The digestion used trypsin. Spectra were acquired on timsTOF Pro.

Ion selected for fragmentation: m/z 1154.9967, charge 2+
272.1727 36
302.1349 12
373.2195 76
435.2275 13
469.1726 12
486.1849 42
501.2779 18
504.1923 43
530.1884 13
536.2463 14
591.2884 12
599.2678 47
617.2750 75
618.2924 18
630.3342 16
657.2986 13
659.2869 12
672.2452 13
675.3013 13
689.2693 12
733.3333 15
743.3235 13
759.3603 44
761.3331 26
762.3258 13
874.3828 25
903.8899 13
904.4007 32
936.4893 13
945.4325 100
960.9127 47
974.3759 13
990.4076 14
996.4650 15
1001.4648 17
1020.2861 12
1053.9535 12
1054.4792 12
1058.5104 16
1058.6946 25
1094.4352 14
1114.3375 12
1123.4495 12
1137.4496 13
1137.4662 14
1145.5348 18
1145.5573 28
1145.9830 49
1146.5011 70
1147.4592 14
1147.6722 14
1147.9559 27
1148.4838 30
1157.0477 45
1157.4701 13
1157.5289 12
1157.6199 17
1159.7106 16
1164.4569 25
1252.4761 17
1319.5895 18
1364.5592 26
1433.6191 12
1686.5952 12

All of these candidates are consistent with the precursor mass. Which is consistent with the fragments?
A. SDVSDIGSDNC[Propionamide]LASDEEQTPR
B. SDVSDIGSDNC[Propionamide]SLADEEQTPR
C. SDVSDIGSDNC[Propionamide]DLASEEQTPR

Candidate B.

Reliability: 99%
Ion assignments:
y2+: 272.1727
y3+: 373.2195
y4+: 501.2779
y6+: 759.3603
y7+: 874.3828
y8+: 945.4325
y9+: 1058.5104
y10+: 1145.5348
y11+: 1319.5895
y12+: 1433.6191
y17++: 960.9127
y19++: 1053.9535
b3+: 302.1349
b5+: 504.1923
b6+: 617.2750
b8+: 761.3331
b10+: 990.4076
b11+: 1164.4569
b13+: 1364.5592
b5-H2O+: 486.1849
b6-H2O+: 599.2678
b8-H2O+: 743.3235
a8+: 733.3333
prec-H2O++: 1145.9830
prec-NH3++: 1146.5011